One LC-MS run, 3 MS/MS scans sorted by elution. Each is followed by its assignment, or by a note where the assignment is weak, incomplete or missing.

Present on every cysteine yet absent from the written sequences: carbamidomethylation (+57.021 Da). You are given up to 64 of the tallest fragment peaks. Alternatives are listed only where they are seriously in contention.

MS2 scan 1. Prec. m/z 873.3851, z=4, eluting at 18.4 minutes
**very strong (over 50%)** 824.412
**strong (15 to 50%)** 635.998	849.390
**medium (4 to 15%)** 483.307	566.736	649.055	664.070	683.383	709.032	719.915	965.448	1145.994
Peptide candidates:
1. TENTHLKGMMGDLDPGEYMSMDFTNREQSR, probability 45%
Peak labels: 824.412 is b7, 849.390 is b16++, 1145.994 is y19++

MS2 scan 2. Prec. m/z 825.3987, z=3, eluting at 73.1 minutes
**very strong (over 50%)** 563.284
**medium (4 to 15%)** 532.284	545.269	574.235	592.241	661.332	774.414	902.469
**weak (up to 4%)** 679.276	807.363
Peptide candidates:
1. INNEIDQLMNQMQQIETQQR, probability 60%
Peak labels: 532.284 is y4, 661.332 is y5, 774.414 is y6, 902.469 is y7

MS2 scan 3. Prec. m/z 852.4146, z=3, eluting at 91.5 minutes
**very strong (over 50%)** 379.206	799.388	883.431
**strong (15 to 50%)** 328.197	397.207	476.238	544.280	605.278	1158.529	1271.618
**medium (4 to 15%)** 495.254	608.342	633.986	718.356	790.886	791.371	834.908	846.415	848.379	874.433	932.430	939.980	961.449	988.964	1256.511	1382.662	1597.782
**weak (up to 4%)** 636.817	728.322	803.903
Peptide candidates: no confident match

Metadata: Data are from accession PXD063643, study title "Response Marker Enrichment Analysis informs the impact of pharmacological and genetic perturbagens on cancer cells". Origin (species): Homo sapiens. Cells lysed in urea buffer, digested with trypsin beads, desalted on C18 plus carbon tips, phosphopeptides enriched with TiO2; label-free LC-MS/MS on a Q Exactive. Conditions of this sample: strain: HL-60; material: acute myeloid leukaemia cell line cells; health: acute myeloid leukaemia; treatment: cytarabine; dose: 2 µM; time: 6 h; extract: phosphopeptide enrichment (TiO2). Peptides were produced with trypsin as the protease. Run on Q Exactive.